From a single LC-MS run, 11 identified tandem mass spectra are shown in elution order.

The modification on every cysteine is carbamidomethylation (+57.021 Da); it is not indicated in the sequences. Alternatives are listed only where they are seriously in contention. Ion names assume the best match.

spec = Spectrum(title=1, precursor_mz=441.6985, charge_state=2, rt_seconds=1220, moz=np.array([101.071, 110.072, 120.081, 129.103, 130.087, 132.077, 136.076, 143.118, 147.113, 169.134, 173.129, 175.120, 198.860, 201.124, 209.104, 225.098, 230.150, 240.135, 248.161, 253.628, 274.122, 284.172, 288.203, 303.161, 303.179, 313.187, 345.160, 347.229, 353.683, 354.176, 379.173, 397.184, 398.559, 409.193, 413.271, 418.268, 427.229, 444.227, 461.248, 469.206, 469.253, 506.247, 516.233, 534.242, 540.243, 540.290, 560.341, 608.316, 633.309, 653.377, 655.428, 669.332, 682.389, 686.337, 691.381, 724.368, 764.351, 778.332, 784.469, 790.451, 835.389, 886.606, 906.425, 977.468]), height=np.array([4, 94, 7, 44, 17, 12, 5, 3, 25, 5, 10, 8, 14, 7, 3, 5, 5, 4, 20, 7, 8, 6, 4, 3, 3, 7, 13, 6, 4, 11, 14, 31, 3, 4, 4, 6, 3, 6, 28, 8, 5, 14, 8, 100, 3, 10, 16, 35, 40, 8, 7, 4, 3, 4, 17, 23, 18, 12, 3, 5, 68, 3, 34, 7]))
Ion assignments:
- 175.120: y1+
- 303.179: y2+
- 461.248: y4+
- 608.316: y5+
- 444.227: y4-NH3+
- 101.071: imm. Q
- 120.081: imm. F
Top hit: NCFSAQR
Confidence: fairly high, 90%
Likely co-fragmented peptide: HSTAHVMAAAVTK, 3+, precursor 441.90. Ions: y1+ 147.113, b2+ 225.098, y2+ 248.161, y3+ 347.229, b4+ 397.184, y4+ 418.268, b5+ 534.242, y6+ 560.341, b6+ 633.309, y7+ 691.381, b7+ 764.351, y8+ 790.451, b8+ 835.389, b9+ 906.425, b10+ 977.468

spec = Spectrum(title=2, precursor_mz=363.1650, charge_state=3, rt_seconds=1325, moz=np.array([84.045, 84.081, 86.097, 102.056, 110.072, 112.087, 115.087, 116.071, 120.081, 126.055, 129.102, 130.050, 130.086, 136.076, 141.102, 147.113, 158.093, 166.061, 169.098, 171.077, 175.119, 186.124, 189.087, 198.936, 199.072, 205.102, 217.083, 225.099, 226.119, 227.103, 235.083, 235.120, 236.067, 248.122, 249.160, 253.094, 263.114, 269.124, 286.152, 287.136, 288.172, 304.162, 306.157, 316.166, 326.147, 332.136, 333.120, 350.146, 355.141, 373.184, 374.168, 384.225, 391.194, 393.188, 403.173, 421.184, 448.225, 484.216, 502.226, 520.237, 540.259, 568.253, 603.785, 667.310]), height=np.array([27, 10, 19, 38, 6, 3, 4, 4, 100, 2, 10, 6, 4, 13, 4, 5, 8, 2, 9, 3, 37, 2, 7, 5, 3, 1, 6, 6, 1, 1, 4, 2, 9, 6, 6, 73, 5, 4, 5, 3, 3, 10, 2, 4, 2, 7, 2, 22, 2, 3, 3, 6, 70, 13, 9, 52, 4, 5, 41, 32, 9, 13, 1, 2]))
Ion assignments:
- 175.119: y1+
- 304.162: y2+
- 391.194: y3+
- 520.237: y4+
- 667.310: y5+
- 253.094: b2+
- 350.146: b3+
- 421.184: b4+
- 568.253: b5+
- 158.093: y1-NH3+
- 286.152: y2-H2O+
- 287.136: y2-NH3+
- 373.184: y3-H2O+
- 374.168: y3-NH3+
- 502.226: y4-H2O+
- 235.083: b2-H2O+
- 332.136: b3-H2O+
- 403.173: b4-H2O+
- 225.099: a2+
- 393.188: a4+
- 540.259: a5+
- 141.102: internal PA-CO
- 169.098: internal PA
- 189.087: internal ES-CO
- 199.072: internal ES-H2O
- 217.083: internal ES
- 235.120: internal HP
- 306.157: internal HPA
- 316.166: internal PAF
- 84.045: imm. E-H2O
- 102.056: imm. E
- 110.072: imm. H
- 112.087: imm. R-NH3
- 120.081: imm. F
Top hit: DHPAFESER
Confidence: high, 99%

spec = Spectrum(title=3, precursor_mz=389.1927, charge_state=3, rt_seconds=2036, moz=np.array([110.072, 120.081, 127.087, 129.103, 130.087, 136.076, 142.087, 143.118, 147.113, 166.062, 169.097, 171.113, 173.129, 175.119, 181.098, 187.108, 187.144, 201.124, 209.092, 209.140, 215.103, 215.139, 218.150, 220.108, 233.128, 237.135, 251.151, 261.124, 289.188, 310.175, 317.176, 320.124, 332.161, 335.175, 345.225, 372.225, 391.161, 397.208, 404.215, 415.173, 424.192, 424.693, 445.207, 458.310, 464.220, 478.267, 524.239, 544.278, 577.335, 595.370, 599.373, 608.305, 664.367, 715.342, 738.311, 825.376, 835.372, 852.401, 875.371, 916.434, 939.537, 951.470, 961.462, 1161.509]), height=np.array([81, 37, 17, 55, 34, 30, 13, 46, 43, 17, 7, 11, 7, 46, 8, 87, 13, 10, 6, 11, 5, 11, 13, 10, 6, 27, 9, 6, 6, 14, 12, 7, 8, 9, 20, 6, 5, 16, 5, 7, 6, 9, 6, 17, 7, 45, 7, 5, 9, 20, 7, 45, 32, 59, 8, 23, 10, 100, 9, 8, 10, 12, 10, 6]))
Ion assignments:
- 147.113: y1+
- 310.175: y2+
- 397.208: y3+
- 544.278: y4+
- 715.342: y6+
- 852.401: y7+
- 951.470: y8+
- 215.103: b2+
- 129.103: y1-H2O+
- 130.087: y1-NH3+
- 835.372: y7-NH3+
- 187.108: a2+
- 209.140: internal VH-CO
- 237.135: internal VH
- 110.072: imm. H
- 120.081: imm. F
- 136.076: imm. Y
Top hit: DVVHGNFSYK
Confidence: high, 99%

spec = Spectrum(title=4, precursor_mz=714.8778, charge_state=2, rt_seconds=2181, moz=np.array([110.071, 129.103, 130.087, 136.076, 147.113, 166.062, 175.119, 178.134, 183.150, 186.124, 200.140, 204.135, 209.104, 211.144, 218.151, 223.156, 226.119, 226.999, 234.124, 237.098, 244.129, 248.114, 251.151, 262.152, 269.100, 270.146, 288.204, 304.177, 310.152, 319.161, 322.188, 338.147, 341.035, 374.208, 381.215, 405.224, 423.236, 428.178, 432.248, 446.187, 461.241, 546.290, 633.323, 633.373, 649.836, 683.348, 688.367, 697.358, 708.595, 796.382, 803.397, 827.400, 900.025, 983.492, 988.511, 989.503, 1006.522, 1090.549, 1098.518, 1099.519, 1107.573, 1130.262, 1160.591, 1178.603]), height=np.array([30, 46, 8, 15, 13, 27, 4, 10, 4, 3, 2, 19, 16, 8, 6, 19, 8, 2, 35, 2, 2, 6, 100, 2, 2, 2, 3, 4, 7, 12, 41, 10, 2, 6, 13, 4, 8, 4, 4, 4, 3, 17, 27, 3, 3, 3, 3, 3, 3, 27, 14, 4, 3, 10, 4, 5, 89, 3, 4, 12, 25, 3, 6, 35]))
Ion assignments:
- 147.113: y1+
- 204.135: y2+
- 319.161: y3+
- 432.248: y4+
- 546.290: y5+
- 633.323: y6+
- 796.382: y7+
- 1006.522: y9+
- 1107.573: y10+
- 1178.603: y11+
- 251.151: b2+
- 322.188: b3+
- 423.236: b4+
- 633.373: b6+
- 129.103: y1-H2O+
- 130.087: y1-NH3+
- 186.124: y2-H2O+
- 988.511: y9-H2O+
- 989.503: y9-NH3+
- 1090.549: y10-NH3+
- 1160.591: y11-H2O+
- 304.177: b3-H2O+
- 405.224: b4-H2O+
- 223.156: a2+
- 183.150: internal PL-CO
- 209.104: internal HA
- 211.144: internal PL
- 270.146: internal ATP
- 310.152: internal HAT
- 374.208: internal PLY
- 461.241: internal PLYS
- 688.367: internal PLYSNL
- 110.071: imm. H
- 136.076: imm. Y
Top hit: LHATPLYSNLDGK
Confidence: high, 99%

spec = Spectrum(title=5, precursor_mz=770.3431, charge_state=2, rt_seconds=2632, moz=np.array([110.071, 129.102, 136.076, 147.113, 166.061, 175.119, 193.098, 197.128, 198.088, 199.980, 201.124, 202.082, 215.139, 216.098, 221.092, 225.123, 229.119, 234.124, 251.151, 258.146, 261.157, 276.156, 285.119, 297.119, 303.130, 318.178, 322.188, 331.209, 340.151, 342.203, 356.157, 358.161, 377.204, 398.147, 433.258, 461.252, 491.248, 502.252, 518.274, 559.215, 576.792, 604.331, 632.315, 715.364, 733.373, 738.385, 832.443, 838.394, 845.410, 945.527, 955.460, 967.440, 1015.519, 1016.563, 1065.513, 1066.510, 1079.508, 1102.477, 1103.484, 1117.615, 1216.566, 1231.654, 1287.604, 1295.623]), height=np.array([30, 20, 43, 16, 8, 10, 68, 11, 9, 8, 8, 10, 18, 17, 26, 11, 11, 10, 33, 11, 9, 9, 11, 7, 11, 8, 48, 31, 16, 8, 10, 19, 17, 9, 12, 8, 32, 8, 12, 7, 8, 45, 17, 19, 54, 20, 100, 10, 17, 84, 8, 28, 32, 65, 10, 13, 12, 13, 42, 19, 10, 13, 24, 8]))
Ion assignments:
- 147.113: y1+
- 261.157: y2+
- 318.178: y3+
- 838.394: y7+
- 1065.513: y9+
- 129.102: y1-H2O+
- 297.119: b3-H2O+
- 216.098: a2+
- 136.076: imm. Y
Top hit: QDACNLYDLEGNK
Confidence: fairly high, 90%
Likely co-fragmented peptide: GYSNTAIVELNTEK, 2+, precursor 769.89. Ions: b2+ 221.092, y2+ 276.156, y3+ 377.204, y4+ 491.248, y5+ 604.331, y6+ 733.373, y7+ 832.443, y8+ 945.527, y9+ 1016.563, y10+ 1117.615, y11+ 1231.654

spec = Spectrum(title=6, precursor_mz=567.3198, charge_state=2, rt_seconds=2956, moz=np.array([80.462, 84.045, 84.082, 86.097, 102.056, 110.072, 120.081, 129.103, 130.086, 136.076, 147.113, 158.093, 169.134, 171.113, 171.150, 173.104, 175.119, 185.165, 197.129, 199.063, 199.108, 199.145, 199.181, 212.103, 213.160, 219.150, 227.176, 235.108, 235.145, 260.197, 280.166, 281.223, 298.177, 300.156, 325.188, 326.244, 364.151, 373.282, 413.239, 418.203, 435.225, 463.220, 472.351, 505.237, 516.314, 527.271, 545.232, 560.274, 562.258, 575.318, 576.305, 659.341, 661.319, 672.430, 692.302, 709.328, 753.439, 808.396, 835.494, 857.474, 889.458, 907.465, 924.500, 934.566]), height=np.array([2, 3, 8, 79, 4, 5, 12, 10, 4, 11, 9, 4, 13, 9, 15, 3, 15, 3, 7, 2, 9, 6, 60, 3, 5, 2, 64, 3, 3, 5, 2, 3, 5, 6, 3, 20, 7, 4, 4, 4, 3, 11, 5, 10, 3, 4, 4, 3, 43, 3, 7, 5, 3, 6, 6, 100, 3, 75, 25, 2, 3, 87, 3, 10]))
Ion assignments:
- 175.119: y1+
- 418.203: y4+
- 505.237: y5+
- 562.258: y6+
- 709.328: y7+
- 808.396: y8+
- 907.465: y9+
- 227.176: b2+
- 326.244: b3+
- 158.093: y1-NH3+
- 545.232: y6-NH3+
- 692.302: y7-NH3+
- 889.458: y9-H2O+
- 199.181: a2+
- 171.150: internal VV-CO
- 185.165: internal IV-CO
- 199.145: internal VV
- 213.160: internal IV
- 84.045: imm. E-H2O
- 86.097: imm. L/I
- 102.056: imm. E
- 120.081: imm. F
Top hit: LIVVFGSGGER
Confidence: high, 99%

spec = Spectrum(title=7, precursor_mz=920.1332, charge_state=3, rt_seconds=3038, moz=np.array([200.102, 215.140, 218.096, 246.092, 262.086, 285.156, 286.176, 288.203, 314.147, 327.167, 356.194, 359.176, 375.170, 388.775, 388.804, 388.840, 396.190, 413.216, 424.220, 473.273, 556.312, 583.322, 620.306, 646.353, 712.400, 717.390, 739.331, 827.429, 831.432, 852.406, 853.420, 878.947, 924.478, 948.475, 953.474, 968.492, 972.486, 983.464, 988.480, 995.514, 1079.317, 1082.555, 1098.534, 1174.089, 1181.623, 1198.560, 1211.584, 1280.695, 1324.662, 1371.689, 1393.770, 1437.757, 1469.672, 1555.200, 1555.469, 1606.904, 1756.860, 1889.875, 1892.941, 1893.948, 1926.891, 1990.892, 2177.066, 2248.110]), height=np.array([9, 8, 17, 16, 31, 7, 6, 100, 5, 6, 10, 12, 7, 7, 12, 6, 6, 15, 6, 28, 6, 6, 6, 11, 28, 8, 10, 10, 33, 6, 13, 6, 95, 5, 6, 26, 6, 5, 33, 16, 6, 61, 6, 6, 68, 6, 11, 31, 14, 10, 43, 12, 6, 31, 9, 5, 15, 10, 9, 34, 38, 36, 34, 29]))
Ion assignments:
- 288.203: y2+
- 646.353: y6+
- 717.390: y7+
- 831.432: y8+
- 968.492: y9+
- 1211.584: y11+
- 1324.662: y12+
- 1437.757: y13+
- 1892.941: y17+
- 285.156: b4+
- 413.216: b5+
- 583.322: b7+
- 396.190: b5-NH3+
- 1098.534: b21-H2O++
- 314.147: internal GGAQ
- 356.194: internal GAQV
- 739.331: internal PWHGNF
Top hit: VGGAQVAPWHGNFIINEHNATAADIR
Confidence: fairly high, 90%

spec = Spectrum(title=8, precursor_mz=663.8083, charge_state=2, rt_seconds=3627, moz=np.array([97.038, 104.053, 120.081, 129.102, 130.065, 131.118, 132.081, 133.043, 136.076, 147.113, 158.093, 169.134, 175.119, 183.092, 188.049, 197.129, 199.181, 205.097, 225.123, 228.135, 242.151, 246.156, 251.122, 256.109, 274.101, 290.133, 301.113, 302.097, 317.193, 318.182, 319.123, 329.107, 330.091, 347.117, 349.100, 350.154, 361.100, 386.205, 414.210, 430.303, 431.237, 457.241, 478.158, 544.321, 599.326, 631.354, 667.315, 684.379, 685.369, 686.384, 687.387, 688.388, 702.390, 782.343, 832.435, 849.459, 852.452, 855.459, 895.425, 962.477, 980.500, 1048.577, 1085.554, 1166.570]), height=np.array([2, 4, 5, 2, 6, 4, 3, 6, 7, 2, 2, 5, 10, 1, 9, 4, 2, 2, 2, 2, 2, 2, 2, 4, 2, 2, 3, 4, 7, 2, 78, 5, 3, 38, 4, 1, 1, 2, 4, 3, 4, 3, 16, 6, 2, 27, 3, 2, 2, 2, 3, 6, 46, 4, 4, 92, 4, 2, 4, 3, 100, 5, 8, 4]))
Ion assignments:
- 175.119: y1+
- 246.156: y2+
- 317.193: y3+
- 431.237: y4+
- 544.321: y5+
- 631.354: y6+
- 702.390: y7+
- 849.459: y8+
- 980.500: y9+
- 1166.570: y10+
- 347.117: b2+
- 478.158: b3+
- 158.093: y1-NH3+
- 414.210: y4-NH3+
- 684.379: y7-H2O+
- 685.369: y7-NH3+
- 832.435: y8-NH3+
- 329.107: b2-H2O+
- 133.043: a1+
- 319.123: a2+
- 228.135: internal LN
- 350.154: internal MFA
- 386.205: internal ASLN
- 104.053: imm. M
- 120.081: imm. F
Top hit: CWMFASLNAAR
Confidence: high, 99%
Likely co-fragmented peptide: GFLLLDSGGQYR, 2+, precursor 663.35. Ions: b2+ 205.097, b3+ 318.182, y6+ 667.315, y7+ 782.343, y8+ 895.425

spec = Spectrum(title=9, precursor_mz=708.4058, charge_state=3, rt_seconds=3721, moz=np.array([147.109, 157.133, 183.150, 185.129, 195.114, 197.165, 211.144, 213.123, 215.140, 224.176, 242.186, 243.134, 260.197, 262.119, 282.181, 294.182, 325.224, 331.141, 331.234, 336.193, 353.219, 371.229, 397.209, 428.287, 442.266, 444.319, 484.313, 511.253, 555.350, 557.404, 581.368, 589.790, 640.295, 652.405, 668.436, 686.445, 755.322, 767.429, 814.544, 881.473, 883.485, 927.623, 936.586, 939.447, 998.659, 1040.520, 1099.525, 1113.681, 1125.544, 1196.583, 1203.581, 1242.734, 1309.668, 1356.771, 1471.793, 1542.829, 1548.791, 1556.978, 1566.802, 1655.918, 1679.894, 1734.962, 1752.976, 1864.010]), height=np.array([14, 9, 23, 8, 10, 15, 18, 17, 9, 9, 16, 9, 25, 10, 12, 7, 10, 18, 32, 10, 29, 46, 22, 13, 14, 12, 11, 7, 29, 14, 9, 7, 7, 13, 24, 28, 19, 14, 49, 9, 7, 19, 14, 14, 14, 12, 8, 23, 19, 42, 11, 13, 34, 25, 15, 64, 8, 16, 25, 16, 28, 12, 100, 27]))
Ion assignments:
- 260.197: y2+
- 331.234: y3+
- 444.319: y4+
- 557.404: y5+
- 686.445: y6+
- 814.544: y7+
- 927.623: y8+
- 998.659: y9+
- 1113.681: y10+
- 1242.734: y11+
- 1356.771: y12+
- 1471.793: y13+
- 1542.829: y14+
- 1655.918: y15+
- 1752.976: y16+
- 242.186: b2+
- 371.229: b3+
- 581.368: b5+
- 652.405: b6+
- 767.429: b7+
- 881.473: b8+
- 1125.544: b10+
- 1196.583: b11+
- 1309.668: b12+
- 1566.802: b14+
- 1679.894: b15+
- 1864.010: b17+
- 668.436: y6-H2O+
- 1734.962: y16-H2O+
- 224.176: b2-H2O+
- 353.219: b3-H2O+
- 282.181: b5-H2O++
- 589.790: b11-H2O++
- 1548.791: b14-H2O+
- 157.133: internal LA-CO
- 183.150: internal PL-CO
- 185.129: internal LA
- 211.144: internal PL
- 215.140: internal LE-CO
- 243.134: internal LE
- 397.209: internal PLAD
- 442.266: internal ALKE
- 484.313: internal LKEL
- 511.253: internal PLADN
- 640.295: internal PLADNE
Top hit: KLEPLADNEDALKELIAIK
Confidence: high, 99%

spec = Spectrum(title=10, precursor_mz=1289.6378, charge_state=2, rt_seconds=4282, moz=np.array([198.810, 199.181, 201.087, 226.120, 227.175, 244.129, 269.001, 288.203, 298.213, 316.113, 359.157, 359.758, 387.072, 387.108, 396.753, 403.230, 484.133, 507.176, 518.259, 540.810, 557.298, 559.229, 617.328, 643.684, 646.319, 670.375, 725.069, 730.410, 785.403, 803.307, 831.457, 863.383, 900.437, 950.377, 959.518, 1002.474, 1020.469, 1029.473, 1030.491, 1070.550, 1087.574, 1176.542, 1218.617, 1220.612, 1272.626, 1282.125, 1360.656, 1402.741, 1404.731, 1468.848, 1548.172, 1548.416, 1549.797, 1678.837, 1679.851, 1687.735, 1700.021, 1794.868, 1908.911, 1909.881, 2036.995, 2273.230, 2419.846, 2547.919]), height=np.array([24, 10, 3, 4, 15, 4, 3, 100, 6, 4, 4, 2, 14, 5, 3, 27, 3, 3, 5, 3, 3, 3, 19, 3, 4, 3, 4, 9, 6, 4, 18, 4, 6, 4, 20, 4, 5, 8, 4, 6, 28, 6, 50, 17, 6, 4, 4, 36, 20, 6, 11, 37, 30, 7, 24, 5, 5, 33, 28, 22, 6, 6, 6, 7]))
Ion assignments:
- 288.203: y2+
- 403.230: y3+
- 518.259: y4+
- 617.328: y5+
- 730.410: y6+
- 831.457: y7+
- 959.518: y8+
- 1087.574: y9+
- 1218.617: y10+
- 1402.741: y12+
- 1549.797: y13+
- 1678.837: y14+
- 1908.911: y16+
- 2036.995: y17+
- 227.175: b2+
- 298.213: b3+
- 670.375: b6+
- 785.403: b7+
- 900.437: b8+
- 1029.473: b9+
- 1176.542: b10+
- 1360.656: b12+
- 1070.550: y9-NH3+
- 1272.626: y11-NH3+
- 199.181: a2+
- 201.087: internal AE
- 244.129: internal DK
- 316.113: internal AED
- 359.157: internal DKD
- 507.176: internal DDEF
Top hit: LLAEDKDDEFIAMQQTIVDDIR
Confidence: high, 99%

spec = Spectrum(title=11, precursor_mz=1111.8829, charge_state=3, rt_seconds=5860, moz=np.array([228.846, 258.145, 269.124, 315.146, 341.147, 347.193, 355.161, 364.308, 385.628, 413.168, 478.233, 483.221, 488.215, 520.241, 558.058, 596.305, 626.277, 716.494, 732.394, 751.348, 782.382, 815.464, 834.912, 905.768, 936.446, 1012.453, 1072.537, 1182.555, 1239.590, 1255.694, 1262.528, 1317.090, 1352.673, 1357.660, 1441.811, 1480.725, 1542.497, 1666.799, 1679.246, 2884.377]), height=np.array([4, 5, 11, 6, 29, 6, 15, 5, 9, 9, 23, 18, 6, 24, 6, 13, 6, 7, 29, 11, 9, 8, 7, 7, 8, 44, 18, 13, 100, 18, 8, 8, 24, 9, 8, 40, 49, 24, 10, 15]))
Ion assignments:
- 347.193: y3+
- 478.233: y4+
- 751.348: y6+
- 1012.453: y8+
- 1182.555: y10+
- 1239.590: y11+
- 1352.673: y12+
- 1480.725: y14+
- 1666.799: y15+
- 732.394: b6+
- 1072.537: b9+
- 258.145: y2-H2O+
- 315.146: internal WGA
- 341.147: internal PQD
- 355.161: internal PQE
- 483.221: internal PQEQ
- 488.215: internal DFPQ
- 520.241: internal KEDF
- 596.305: internal PQEQL
- 782.382: internal PQEQLW
Top hit: VIKEDFPQDPQEQLWGAIGAVFNSWMAEK
Confidence: fairly high, 90%

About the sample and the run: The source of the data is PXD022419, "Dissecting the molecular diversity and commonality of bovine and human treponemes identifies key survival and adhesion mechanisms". The sample: organism: Treponema phagedenis; material: cell pellet. Cleaved with trypsin. Acquisition was done on Q Exactive.